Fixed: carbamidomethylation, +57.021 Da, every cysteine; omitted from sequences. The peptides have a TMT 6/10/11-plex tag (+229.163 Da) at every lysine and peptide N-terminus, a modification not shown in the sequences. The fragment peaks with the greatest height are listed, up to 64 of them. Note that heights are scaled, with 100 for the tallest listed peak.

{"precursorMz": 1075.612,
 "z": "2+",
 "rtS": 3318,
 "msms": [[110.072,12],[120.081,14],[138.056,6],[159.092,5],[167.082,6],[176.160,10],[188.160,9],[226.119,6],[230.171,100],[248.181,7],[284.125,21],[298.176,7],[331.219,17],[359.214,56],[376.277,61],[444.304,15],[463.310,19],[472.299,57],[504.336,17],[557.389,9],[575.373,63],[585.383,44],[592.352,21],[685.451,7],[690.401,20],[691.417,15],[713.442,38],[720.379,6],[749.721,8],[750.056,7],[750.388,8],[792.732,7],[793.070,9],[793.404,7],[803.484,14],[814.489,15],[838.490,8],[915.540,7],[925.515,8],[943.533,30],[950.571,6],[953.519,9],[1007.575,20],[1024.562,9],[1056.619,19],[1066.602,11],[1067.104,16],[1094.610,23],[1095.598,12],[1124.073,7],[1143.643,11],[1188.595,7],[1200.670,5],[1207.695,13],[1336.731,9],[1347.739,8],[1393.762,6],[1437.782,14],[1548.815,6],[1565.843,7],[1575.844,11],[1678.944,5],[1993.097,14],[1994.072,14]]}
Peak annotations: immonium F = 120.081 | cleaved tag = 230.171 | a1 = 331.219 | b1 = 359.214 | y1 = 376.277 | a2 = 444.304 | b2 = 472.299 | y2 = 504.336 | a3 = 557.389 | y3 = 575.373 | b3 = 585.383 | a4 = 685.451 | y4 = 690.401 | b4 = 713.442 | y5 = 803.484 | b5 = 814.489 | a6 = 915.540 | b6-H2O = 925.515 | b6 = 943.533 | y7 = 1007.575 | b7 = 1056.619 | p-H2O++ = 1066.602 | p-NH3++ = 1067.104 | y8 = 1094.610 | b8 = 1143.643 | b9 = 1200.670 | y9 = 1207.695 | y10 = 1336.731 | b10 = 1347.739 | y11 = 1437.782 | y12-NH3 = 1548.815 | y12 = 1565.843 | b12 = 1575.844
Sequence: ELLQTELSGFLDAQK
Certainty: firm
Modified residues: only the fixed ones
Chemical formula: C91[13C]8H162N20[15N]2O30
Intensity explained: 72%
Bonds covered: 14 of 14
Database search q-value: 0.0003
Protein match: Protein S100-A1 (S100A1, P23297)
Taxon: Homo sapiens
Observed mass: 2149.209 Da

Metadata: The sample material stems from Homo sapiens. Conditions of this sample: run type: fraction series; material: synovial tissue; mixed groups: rheumatoid arthritis pools and osteoarthritis pools; extract: high pH reversed-phase peptide fraction. Proteolysis was carried out with trypsin. Spectra were acquired by HCD fragmentation; the instrument was Q Exactive.